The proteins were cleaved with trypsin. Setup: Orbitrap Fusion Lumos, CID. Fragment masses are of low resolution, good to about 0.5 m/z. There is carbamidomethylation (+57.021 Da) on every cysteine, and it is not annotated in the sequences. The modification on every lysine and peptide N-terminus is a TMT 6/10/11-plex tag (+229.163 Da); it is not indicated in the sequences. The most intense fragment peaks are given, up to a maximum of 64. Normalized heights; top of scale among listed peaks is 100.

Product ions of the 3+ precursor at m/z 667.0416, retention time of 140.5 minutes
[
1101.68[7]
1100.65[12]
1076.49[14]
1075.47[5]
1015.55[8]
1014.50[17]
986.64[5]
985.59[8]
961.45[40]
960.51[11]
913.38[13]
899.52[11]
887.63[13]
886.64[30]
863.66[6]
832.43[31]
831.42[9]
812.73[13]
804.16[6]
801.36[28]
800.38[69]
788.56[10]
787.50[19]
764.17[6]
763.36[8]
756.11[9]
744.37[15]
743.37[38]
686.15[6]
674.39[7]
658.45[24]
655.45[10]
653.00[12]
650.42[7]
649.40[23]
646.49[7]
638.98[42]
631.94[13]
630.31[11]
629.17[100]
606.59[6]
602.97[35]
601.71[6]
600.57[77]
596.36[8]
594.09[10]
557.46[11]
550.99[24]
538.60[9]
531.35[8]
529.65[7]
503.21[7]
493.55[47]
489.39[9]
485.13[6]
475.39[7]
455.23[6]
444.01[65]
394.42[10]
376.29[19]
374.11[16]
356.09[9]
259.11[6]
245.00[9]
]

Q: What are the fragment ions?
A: {"y6": 743.37, "y7": 800.38, "y8": 899.52, "y9": 1014.50, "y10^2": 557.46, "y14^2": 763.36, "b4": 674.39, "b5": 787.50, "b5^2": 394.42, "b6": 886.64, "b6^2": 444.01, "b7": 985.59, "b7^2": 493.55, "b8": 1100.65, "b8^2": 550.99, "b9^2": 600.57, "b10^2": 629.17, "b11^2": 686.15, "b14^2": 863.66, "a4": 646.49, "y6 13C": 744.37, "b5 13C": 788.56, "y7 13C": 801.36, "b6 13C": 887.63, "b7 13C": 986.64, "y9 13C": 1015.55, "b8 13C": 1101.68}

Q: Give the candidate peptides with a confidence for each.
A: MLSLLVVDVGNPEEVR 0.99

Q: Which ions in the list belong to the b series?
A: b4, b5, b6, b7, b8, b9, b10, b11 and b14.

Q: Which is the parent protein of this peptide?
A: Gem-associated protein 4 (GEMIN4, P57678), residues 832 to 847.

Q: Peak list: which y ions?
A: y6, y7, y8, y9, y10 and y14.